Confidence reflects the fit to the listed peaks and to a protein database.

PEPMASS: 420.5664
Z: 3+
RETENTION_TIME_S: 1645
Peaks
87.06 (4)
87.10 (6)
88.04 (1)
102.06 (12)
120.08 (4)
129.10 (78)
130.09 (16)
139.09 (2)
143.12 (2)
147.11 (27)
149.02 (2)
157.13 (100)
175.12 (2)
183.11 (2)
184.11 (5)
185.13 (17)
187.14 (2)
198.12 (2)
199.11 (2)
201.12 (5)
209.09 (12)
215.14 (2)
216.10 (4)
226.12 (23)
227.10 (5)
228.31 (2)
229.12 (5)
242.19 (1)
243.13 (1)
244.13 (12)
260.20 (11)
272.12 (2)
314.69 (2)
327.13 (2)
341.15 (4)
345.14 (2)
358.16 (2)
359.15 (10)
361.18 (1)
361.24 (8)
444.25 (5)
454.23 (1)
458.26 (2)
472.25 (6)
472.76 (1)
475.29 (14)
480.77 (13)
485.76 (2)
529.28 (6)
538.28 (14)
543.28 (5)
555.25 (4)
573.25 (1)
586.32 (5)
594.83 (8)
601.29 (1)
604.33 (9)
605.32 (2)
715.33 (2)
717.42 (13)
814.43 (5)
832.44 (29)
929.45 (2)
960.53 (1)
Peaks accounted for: [(147.11, "y1"), (260.20, "y2"), (361.24, "y3"), (475.29, "y4"), (604.33, "y5"), (717.42, "y6"), (832.44, "y7"), (960.53, "y8"), (480.77, "y8²⁺"), (538.28, "y9²⁺"), (594.83, "y10²⁺"), (185.13, "b2"), (543.28, "b5"), (129.10, "y1-H2O"), (130.09, "y1-NH3"), (242.19, "y2-H2O"), (458.26, "y4-NH3"), (586.32, "y5-H2O"), (814.43, "y7-H2O"), (529.28, "y9-H2O²⁺"), (157.13, "a2"), (187.14, "int(TL-CO)"), (201.12, "int(LD-CO)"), (215.14, "int(TL)"), (216.10, "int(NT)"), (229.12, "int(LD)"), (243.13, "int(LE)"), (244.13, "int(DK)"), (327.13, "int(ENT-H2O)"), (345.14, "int(ENT)"), (358.16, "int(DLE)"), (359.15, "int(DKD)"), (87.06, "imm(N)"), (88.04, "imm(D)"), (102.06, "imm(E)")]
Rank 1: ALDKDLENTLK [high, 99%]
Modified residues: none; Precursor error: +0.4 ppm; Share of listed intensity explained: 81%; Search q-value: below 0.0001; Protein match: ATP synthase subunit alpha (atpA, B8H5I2); Position in protein: 489-499; Measured neutral mass: 1258.677 Da

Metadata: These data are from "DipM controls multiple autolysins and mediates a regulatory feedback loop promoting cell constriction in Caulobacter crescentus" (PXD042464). Source organism: Caulobacter vibrioides. Conditions of this sample: strain: NA1000 derivative; material: cells; extract: anti-FLAG co-immunoprecipitation after formaldehyde crosslinking. The sample was digested using trypsin. Instrument: Q Exactive Plus, HCD.